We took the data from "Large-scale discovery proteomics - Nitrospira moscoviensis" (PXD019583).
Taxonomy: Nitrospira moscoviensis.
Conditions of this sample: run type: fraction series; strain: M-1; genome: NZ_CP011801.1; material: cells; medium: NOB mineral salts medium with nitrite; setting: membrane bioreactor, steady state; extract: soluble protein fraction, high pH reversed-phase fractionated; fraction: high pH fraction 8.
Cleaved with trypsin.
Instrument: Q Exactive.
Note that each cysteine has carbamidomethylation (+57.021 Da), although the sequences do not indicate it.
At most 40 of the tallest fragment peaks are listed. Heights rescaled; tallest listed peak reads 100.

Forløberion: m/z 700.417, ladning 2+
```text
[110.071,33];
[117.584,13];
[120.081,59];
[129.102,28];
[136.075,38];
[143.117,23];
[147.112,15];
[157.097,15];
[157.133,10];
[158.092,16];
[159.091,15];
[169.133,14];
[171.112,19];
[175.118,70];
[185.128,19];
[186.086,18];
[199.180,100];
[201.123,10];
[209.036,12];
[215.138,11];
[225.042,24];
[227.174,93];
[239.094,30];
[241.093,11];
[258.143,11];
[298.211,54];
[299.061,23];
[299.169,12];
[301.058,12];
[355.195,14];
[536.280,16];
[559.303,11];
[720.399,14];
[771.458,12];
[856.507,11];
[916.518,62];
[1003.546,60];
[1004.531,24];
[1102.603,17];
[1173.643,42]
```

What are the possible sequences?
LIAVSPVAIFVDR (almost certain)

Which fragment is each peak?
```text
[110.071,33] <unassigned>;
[117.584,13] <unassigned>;
[120.081,59] <imm F>;
[129.102,28] <unassigned>;
[136.075,38] <unassigned>;
[143.117,23] <int(AV-CO)>;
[147.112,15] <unassigned>;
[157.097,15] <unassigned>;
[157.133,10] <int(IA-CO)>;
[158.092,16] <y1-NH3+>;
[159.091,15] <unassigned>;
[169.133,14] <unassigned>;
[171.112,19] <int(AV)>;
[175.118,70] <y1+>;
[185.128,19] <int(IA)>;
[186.086,18] <unassigned>;
[199.180,100] <a2+>;
[201.123,10] <unassigned>;
[209.036,12] <unassigned>;
[215.138,11] <unassigned>;
[225.042,24] <unassigned>;
[227.174,93] <b2+>;
[239.094,30] <unassigned>;
[241.093,11] <unassigned>;
[258.143,11] <int(AVS)>;
[298.211,54] <b3+>;
[299.061,23] <unassigned>;
[299.169,12] <unassigned>;
[301.058,12] <unassigned>;
[355.195,14] <int(AVSP)>;
[536.280,16] <y4+>;
[559.303,11] <unassigned>;
[720.399,14] <y6+>;
[771.458,12] <unassigned>;
[856.507,11] <unassigned>;
[916.518,62] <y8+>;
[1003.546,60] <y9+>;
[1004.531,24] <unassigned>;
[1102.603,17] <unassigned>;
[1173.643,42] <unassigned>
```